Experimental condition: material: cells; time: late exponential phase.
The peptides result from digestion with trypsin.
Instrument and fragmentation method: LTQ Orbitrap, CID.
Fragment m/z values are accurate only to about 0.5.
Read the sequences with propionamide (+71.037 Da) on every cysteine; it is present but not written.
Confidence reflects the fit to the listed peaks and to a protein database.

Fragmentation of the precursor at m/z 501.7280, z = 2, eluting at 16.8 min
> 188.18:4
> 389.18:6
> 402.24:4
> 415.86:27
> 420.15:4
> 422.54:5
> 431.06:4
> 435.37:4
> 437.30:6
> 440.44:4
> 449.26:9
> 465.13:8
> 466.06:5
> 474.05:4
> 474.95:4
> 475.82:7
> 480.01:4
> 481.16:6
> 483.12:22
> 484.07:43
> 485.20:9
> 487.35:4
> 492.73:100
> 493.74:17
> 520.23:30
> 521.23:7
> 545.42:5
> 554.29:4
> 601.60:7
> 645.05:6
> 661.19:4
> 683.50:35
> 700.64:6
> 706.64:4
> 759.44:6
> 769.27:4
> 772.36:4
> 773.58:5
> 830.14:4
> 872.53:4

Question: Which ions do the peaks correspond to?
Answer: 449.26 y4 | 520.23 y5 +A | 683.50 y6 +Y | 415.86 y7++ +F | 483.12 b4 | 554.29 b5 +A | 769.27 b7 +NT | 465.13 b4-H2O | 492.73 prec-H2O++ | 521.23 y5 13C

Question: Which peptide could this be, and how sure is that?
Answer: {"GDFYANTSK": 0.99}